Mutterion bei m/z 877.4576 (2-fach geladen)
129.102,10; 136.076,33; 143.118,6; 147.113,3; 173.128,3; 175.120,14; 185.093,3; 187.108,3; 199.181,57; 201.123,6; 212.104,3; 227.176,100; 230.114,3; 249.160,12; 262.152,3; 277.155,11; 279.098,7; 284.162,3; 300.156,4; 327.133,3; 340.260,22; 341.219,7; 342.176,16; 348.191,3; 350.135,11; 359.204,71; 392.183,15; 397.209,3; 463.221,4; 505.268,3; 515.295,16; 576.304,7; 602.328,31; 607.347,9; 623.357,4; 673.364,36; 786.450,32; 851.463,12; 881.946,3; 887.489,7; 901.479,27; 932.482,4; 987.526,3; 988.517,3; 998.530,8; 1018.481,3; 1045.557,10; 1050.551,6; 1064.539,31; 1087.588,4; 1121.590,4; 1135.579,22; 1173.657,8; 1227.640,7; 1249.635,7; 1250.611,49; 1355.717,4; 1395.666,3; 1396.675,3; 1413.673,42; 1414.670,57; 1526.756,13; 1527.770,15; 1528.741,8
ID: LLM(ox)YKASSLESGVPSR
Certainty: strong
Modifications: oxidation on M3
Mass error: -4.2 ppm
Matched intensity: 42%
Backbone bonds with an ion: 6 of 15
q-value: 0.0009
Protein: Immunoglobulin kappa light chain (P0DOX7)
Location: 46-61
Labelled peaks:
175.120 y1
262.152 y2
359.204 y3
515.295 y5
602.328 y6
1527.770 y14
227.176 b2
342.176 y3-NH3
1135.579 b10-NH3
199.181 a2
173.128 int SL-CO
185.093 int PS
201.123 int SL
284.162 int VPS
136.076 Imm-Y

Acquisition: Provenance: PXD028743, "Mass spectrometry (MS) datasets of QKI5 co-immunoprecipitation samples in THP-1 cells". The sample is from Homo sapiens. Sample conditions: strain: THP-1; material: nuclear lysate; treatment: anti-QKI5 immunoprecipitation. Protein cleavage by trypsin. How were the spectra acquired? On Q Exactive, using HCD.